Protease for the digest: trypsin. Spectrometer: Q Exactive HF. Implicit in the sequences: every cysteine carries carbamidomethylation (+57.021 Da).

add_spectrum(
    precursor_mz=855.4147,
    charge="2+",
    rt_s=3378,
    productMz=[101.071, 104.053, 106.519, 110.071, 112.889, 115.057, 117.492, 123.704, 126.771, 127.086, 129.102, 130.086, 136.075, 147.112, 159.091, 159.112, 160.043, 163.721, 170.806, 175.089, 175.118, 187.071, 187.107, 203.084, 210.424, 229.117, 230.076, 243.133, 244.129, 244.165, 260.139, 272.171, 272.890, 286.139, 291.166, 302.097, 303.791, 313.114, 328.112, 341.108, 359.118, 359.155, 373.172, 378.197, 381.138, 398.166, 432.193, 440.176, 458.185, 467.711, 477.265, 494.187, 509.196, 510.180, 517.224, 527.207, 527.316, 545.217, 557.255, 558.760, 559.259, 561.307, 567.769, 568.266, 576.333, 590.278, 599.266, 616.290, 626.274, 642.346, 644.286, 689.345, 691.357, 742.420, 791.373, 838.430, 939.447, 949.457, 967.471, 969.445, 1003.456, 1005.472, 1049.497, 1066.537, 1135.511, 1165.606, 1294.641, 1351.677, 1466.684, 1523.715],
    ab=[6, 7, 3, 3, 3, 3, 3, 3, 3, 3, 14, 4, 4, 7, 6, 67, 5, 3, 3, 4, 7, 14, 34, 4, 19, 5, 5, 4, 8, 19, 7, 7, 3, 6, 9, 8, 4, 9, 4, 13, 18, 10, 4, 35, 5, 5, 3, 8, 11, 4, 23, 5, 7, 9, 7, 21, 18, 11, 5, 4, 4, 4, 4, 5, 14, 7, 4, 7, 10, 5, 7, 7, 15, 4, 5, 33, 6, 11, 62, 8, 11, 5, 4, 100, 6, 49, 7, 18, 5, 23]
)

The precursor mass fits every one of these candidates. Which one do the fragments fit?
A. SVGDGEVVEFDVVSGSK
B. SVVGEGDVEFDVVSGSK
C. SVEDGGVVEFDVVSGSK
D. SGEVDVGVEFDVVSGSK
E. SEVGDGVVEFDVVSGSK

Option A, SVGDGEVVEFDVVSGSK.

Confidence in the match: 99%
Annotated peaks:
mz,ion
129.102,y1-H2O
130.086,y1-NH3
147.112,y1
159.112,a2
187.071,internal GE
187.107,b2
229.117,internal EV
230.076,internal GDG
244.129,b3
286.139,internal GEV
291.166,y3
302.097,internal DGE
359.118,internal GDGE
359.155,b4
378.197,y4
398.166,b5-H2O
477.265,y5
517.224,a6
527.207,b6-H2O
545.217,b6
576.333,y6
616.290,a7
626.274,b7-H2O
644.286,b7
691.357,y7
838.430,y8
949.457,y9-H2O
967.471,y9
1066.537,y10
1165.606,y11
1294.641,y12
1351.677,y13
1466.684,y14
1523.715,y15